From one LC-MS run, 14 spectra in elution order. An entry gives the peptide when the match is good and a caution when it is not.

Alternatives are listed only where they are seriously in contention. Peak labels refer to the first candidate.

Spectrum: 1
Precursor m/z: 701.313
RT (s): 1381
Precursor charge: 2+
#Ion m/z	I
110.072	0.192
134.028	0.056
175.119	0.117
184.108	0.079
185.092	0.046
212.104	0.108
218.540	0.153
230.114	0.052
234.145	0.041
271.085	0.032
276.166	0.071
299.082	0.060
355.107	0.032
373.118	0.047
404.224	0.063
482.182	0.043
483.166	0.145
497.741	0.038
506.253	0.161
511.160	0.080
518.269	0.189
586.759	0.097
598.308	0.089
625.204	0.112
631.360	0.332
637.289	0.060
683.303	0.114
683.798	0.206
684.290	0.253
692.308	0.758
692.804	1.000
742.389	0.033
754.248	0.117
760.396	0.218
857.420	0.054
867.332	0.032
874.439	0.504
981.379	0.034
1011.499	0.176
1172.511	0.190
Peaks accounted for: no assignments
Match: unknown

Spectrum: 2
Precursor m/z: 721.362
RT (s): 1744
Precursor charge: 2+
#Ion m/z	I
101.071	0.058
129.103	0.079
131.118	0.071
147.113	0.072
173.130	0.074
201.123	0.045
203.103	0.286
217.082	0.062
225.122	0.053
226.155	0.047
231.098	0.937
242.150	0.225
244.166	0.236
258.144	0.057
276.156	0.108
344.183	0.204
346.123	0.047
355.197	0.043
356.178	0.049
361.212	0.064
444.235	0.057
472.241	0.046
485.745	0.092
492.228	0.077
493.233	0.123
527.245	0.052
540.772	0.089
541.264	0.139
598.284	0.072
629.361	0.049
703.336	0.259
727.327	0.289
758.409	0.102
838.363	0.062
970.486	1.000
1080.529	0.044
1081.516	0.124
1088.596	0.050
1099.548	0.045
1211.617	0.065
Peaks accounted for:
Q immonium: 101.071
y1-H2O: 129.103
y1: 147.113
a2: 203.103
y2-H2O: 226.155
b2: 231.098
int IQ: 242.150
y2: 244.166
b3: 344.183
y3-H2O: 355.197
y3-NH3: 356.178
b4: 472.241
y8^2+: 485.745
int PDEK(cam): 527.245
y9-H2O^2+: 540.772
y9-NH3^2+: 541.264
int PDEK(cam)A: 598.284
y5: 629.361
int PDEK(cam)AE: 727.327
y6: 758.409
y8: 970.486
y9-H2O: 1080.529
y9-NH3: 1081.516
y10: 1211.617
Match: TEIQPDEK(cam)AEPK (70%)

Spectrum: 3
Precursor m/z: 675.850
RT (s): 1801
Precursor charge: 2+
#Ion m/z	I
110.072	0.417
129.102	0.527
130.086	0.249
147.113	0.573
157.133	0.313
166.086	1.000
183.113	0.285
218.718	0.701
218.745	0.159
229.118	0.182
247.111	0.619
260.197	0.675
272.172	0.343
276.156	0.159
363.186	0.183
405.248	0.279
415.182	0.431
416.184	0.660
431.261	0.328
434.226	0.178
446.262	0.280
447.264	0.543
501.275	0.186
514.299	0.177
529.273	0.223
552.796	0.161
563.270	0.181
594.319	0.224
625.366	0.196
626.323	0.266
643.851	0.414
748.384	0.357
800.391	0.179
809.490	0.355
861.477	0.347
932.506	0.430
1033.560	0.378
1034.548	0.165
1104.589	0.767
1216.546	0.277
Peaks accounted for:
y1-H2O: 129.102
y1-NH3: 130.086
y1: 147.113
b2-CH4SO: 183.113
b2: 247.111
y2: 276.156
y3: 363.186
y4: 434.226
b10-H2O^2+: 529.273
y10^2+: 552.796
y5: 563.270
y11-CH4SO^2+: 594.319
y11^2+: 626.323
p-CH4SO^2+: 643.851
y6: 748.384
y7: 861.477
y8: 932.506
y9: 1033.560
y10: 1104.589
Match: VM(ox)ATALK(cam)EASEK (75%)

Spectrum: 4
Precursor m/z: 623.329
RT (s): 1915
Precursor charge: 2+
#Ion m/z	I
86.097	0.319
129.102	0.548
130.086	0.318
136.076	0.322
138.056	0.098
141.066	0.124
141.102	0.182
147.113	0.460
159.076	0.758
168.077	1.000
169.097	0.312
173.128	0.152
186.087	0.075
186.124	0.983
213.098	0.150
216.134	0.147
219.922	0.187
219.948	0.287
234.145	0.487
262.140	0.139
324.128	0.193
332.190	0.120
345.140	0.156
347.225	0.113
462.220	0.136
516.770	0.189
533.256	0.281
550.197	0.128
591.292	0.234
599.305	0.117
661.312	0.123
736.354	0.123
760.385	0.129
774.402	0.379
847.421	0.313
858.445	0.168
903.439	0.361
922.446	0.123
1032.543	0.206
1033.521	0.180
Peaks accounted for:
L/I immonium: 86.097
y1-H2O: 129.102
y1-NH3: 130.086
Y immonium: 136.076
y1: 147.113
a2: 186.124
y2-H2O: 216.134
y2: 234.145
y3: 347.225
y8^2+: 516.770
b6: 736.354
y6: 760.385
y7: 847.421
y8: 1032.543
Match: NVK(cam)SSYYLSK (90%)

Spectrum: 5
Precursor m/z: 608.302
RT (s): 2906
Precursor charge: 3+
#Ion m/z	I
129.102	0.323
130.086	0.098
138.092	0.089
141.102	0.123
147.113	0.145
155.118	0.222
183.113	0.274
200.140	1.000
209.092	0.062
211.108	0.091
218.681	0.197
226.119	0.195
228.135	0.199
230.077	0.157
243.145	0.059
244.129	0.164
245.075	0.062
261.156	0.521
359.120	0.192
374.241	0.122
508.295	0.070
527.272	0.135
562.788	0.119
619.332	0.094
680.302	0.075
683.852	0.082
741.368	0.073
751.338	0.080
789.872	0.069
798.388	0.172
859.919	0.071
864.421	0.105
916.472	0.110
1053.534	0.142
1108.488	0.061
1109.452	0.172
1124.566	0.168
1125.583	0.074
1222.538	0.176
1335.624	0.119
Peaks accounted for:
y1-H2O: 129.102
y1-NH3: 130.086
y1: 147.113
a2: 200.140
b2-NH3: 211.108
b2: 228.135
int ND: 230.077
y2-H2O: 243.145
y2-NH3: 244.129
int DE: 245.075
y2: 261.156
int NDE: 359.120
y3: 374.241
y8^2+: 527.272
y9^2+: 562.788
y10^2+: 619.332
y11^2+: 683.852
y12^2+: 741.368
y13-NH3^2+: 789.872
y13^2+: 798.388
y7: 916.472
y8: 1053.534
y9: 1124.566
Match: NLNDEIAHQDE(cam)LINK (50%); NLNDEIAHQD(cam)ELINK (15%); NLNDEIAH(cam)QDELINK (5%)
These differ only in where the modification sits.

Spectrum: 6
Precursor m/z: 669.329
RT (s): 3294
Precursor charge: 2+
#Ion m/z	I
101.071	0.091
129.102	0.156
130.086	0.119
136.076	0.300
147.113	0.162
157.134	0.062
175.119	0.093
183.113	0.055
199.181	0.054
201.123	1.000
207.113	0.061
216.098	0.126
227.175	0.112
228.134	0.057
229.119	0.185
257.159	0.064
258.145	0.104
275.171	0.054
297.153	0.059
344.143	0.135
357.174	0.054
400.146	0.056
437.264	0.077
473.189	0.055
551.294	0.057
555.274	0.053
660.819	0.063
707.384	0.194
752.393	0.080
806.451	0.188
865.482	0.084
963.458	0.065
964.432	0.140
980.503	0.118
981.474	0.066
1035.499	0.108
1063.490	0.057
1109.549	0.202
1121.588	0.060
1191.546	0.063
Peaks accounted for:
Q immonium: 101.071
y1-H2O: 129.102
y1-NH3: 130.086
y1: 147.113
a2: 201.123
int LN: 228.134
b2: 229.119
y2-H2O: 257.159
y2-NH3: 258.145
y2: 275.171
b4: 473.189
y9^2+: 555.274
p-NH3^2+: 660.819
y6: 752.393
y7: 865.482
b8: 964.432
y8: 980.503
a9: 1035.499
b9: 1063.490
y9: 1109.549
b10: 1191.546
Match: DIEDLELNVQK + a sodium ion in place of a proton (+21.982 Da) (site open) (90%)

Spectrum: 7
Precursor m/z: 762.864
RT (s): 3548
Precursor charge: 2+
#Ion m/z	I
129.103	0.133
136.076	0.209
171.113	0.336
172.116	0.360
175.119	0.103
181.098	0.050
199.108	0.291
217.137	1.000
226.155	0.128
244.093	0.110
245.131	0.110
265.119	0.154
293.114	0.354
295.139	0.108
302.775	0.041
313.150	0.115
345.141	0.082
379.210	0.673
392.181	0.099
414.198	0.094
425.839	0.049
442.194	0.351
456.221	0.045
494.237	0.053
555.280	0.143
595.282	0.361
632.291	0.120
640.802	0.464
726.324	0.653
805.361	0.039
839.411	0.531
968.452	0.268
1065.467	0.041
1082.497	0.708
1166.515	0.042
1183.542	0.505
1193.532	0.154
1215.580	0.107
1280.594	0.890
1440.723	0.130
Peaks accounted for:
int PT-CO: 171.113
y1: 175.119
int PT-H2O: 181.098
int PT: 199.108
a2: 217.137
int NE: 244.093
b2: 245.131
int PTN-H2O: 295.139
int PTN: 313.150
int TNE: 345.141
y3: 379.210
int PTNE: 442.194
y4: 494.237
int PTNEL: 555.280
y5: 595.282
y11-NH3^2+: 632.291
y11^2+: 640.802
y6: 726.324
y7: 839.411
y8: 968.452
y9-NH3: 1065.467
y9: 1082.497
y10-NH3: 1166.515
y10: 1183.542
y11: 1280.594
Match: MIPTNELMTDGFR (99%)

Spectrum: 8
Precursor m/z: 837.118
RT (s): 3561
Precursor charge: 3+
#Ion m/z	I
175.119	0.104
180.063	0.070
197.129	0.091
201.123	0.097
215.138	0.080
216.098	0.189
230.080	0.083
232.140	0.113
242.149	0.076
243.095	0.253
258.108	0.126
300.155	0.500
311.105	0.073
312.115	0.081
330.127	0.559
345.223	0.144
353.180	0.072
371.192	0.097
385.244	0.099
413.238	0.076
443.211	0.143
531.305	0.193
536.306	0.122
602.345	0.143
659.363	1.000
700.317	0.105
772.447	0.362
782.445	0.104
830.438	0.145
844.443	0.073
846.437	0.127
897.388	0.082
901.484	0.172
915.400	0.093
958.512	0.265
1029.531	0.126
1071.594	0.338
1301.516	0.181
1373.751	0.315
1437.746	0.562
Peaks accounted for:
y1: 175.119
int VP: 197.129
y2: 232.140
int IGA: 242.149
int LGE: 300.155
y3: 345.223
int EIGA: 371.192
int LGEI: 413.238
y4: 531.305
y10^2+: 536.306
y5: 602.345
y6: 659.363
y7: 772.447
y8: 901.484
y9: 958.512
y10: 1071.594
b13: 1437.746
Match: FYGKADVPFGQVKLGEIGAWLGR via the M+1 peak (90%)

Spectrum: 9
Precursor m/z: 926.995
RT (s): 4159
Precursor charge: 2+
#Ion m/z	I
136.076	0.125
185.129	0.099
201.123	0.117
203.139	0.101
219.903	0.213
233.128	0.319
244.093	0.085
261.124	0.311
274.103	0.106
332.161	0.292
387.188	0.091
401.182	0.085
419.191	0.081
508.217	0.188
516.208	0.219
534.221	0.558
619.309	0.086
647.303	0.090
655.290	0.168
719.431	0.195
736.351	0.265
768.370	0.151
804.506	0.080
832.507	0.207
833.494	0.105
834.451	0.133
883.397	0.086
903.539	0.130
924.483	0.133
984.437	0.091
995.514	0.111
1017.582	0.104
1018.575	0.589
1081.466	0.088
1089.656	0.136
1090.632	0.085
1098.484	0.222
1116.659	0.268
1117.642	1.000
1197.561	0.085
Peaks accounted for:
Y immonium: 136.076
b2: 185.129
y2: 203.139
int ASD: 274.103
int PYA: 332.161
y4-H2O: 387.188
int PYAS: 419.191
int PYASD: 534.221
int PYASDL: 647.303
b8: 719.431
y7: 736.351
a9: 804.506
b9: 832.507
b10: 903.539
b11: 1018.575
b12: 1117.642
Match: LAVGAIGHLAN(deam)VPYASDLA (90%)

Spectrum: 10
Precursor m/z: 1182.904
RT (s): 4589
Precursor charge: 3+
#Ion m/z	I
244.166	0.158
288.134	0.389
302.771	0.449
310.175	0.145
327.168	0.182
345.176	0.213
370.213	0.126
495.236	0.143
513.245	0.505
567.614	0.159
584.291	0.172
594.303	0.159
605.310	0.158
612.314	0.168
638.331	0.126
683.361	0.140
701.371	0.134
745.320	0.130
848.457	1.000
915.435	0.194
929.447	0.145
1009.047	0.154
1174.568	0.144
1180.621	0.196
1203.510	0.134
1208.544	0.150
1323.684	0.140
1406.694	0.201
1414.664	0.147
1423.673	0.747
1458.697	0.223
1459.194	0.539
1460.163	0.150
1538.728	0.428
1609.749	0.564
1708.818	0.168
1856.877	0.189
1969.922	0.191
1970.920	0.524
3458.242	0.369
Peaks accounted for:
y2: 244.166
int TW: 288.134
b4-H2O: 327.168
b4: 345.176
b5-H2O: 513.245
b6-H2O: 612.314
b7-H2O: 683.361
b7: 701.371
y8: 848.457
y21^2+: 1174.568
y11: 1180.621
y13-NH3: 1406.694
y26-H2O^2+: 1414.664
y13: 1423.673
y27^2+: 1459.194
y14: 1538.728
y15: 1609.749
y16: 1708.818
y18: 1970.920
Match: GSVTWVAPDGQTYTIN(deam)FVADENGFQPEGAHLPK (45%); GSVTWVAPDGQTYTINFVADEN(deam)GFQPEGAHLPK (20%); GSVTWVAPDGQTYTINFVADENGFQPEGAHLPK via the M+1 peak (10%)

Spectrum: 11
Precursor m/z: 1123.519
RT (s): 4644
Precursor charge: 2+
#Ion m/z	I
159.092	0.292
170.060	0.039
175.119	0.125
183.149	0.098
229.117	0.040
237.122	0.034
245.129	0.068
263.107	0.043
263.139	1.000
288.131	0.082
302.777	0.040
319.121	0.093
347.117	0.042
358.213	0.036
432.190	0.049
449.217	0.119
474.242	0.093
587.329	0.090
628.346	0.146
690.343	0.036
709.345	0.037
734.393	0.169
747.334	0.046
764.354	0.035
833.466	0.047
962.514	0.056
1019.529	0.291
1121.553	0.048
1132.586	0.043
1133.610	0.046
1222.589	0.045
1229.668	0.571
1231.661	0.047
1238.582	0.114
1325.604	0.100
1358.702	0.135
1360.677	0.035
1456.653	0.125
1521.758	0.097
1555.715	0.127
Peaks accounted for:
W immonium: 159.092
y2-H2O: 245.129
y2: 263.139
b3-H2O: 288.131
int PFL: 358.213
y3: 449.217
b7-NH3: 747.334
b7: 764.354
b10: 1121.553
b11: 1222.589
Match: FSAENSKPFLTYSYC(cam)WPF via the M+2 peak (90%)

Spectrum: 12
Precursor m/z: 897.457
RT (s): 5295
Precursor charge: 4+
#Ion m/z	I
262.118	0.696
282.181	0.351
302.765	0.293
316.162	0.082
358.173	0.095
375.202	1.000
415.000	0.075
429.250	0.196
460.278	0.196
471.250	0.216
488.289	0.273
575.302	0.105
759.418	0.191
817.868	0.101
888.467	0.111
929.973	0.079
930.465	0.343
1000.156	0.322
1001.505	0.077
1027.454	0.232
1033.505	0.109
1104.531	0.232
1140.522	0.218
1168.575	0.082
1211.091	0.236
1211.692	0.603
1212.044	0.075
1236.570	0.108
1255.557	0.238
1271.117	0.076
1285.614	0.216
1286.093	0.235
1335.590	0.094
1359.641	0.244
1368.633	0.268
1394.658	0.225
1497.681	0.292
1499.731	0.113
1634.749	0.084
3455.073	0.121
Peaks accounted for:
b2: 262.118
int PIA: 282.181
b3-NH3: 358.173
b3: 375.202
int PIAF: 429.250
y4: 460.278
b4: 488.289
y5: 575.302
y13^2+: 817.868
y25^3+: 1000.156
y8: 1027.454
y9: 1140.522
b11-NH3: 1211.692
y10: 1255.557
y21^2+: 1285.614
y11: 1368.633
y23^2+: 1394.658
y12: 1497.681
y25^2+: 1499.731
y13: 1634.749
Match: NFILVPIAFVNEHIETLHELDIEYC(cam)DELAK via the M+2 peak (85%)

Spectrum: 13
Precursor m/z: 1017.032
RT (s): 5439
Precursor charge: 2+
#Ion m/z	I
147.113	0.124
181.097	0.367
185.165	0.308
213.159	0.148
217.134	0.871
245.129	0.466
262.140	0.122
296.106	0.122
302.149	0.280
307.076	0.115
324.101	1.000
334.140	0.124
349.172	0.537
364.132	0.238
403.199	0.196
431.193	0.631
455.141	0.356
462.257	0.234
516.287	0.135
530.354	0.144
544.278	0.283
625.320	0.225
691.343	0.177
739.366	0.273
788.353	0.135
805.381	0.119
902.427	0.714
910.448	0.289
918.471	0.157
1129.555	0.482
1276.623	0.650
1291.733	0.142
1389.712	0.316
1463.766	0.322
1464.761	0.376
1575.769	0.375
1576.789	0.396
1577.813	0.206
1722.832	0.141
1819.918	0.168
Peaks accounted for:
y1: 147.113
a2: 185.165
b2: 213.159
int PF-CO: 217.134
int PF: 245.129
y2: 262.140
int PFG: 302.149
int FGE: 334.140
y3: 349.172
int PFGE: 431.193
y4: 462.257
int PFGEL: 544.278
y5: 625.320
int PFGELF: 691.343
y6: 739.366
y7: 902.427
y15^2+: 910.448
y9: 1129.555
y10: 1276.623
y11: 1389.712
y13: 1575.769
y14: 1722.832
Match: VIPFGELFNIYNYISDK via the M+1 peak (99%)

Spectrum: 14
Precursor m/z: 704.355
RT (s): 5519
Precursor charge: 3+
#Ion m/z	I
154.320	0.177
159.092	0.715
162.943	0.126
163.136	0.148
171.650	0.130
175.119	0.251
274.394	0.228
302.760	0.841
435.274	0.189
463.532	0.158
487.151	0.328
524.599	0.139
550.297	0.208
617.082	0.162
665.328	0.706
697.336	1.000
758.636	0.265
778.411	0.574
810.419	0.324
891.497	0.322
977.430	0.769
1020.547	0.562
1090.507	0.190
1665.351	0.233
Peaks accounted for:
W immonium: 159.092
y1: 175.119
y3: 435.274
y4: 550.297
y5: 665.328
y6: 778.411
y7: 891.497
b8: 977.430
y8: 1020.547
b9: 1090.507
Match: KPAESDYWIELIDDFLR via the M+1 peak (99%)

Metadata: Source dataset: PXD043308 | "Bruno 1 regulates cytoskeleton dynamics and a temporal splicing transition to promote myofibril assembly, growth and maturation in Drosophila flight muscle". In terms of species, the sample is from Drosophila melanogaster. Dissected flight muscle (30 flies per sample) processed with iST kit (trypsin); peptides separated on 25 cm C18 nanoLC column, 100 min gradient; Q Exactive HF, data-dependent top-10 acquisition, label-free. Conditions of this sample: material: flight muscle. Enzyme used for proteolysis: trypsin. Instrument = Q Exactive HF; fragmentation = HCD.